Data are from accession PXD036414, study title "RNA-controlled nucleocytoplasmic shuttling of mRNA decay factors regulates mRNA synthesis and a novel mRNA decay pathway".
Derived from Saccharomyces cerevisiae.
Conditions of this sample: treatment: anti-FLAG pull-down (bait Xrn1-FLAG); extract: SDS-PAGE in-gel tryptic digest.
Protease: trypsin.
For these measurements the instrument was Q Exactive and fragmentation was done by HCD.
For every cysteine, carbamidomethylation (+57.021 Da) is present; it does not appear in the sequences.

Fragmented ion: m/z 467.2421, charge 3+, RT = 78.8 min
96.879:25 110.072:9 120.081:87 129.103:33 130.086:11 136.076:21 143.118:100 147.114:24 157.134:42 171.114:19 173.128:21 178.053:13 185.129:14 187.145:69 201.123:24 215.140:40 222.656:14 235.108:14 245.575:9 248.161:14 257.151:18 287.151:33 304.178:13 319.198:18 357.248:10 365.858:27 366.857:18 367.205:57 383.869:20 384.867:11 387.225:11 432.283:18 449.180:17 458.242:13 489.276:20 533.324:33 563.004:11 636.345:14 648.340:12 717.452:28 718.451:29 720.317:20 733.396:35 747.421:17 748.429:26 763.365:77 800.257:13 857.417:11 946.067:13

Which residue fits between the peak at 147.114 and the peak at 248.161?
With a residue mass of 101.048, threonine (T) matches the gap of 101.047.

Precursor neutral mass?
It comes to 1398.704 Da, via (m/z − 1.00728) × 3.

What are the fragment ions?
120.081  Imm-F
129.103  y1-H2O
130.086  y1-NH3
147.114  y1
248.161  y2
287.151  b2-NH3
304.178  b2
319.198  y3
387.225  internal TLAT
432.283  y4
533.324  y5
720.317  b6

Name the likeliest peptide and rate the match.
FRPGM[Oxidation]DFTLATK
Reliability: 0.98

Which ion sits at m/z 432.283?
m/z 432.283, ion y4, the last 4 residues (LATK), charge 1+.

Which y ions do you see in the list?
y1, y2, y3, y4 and y5.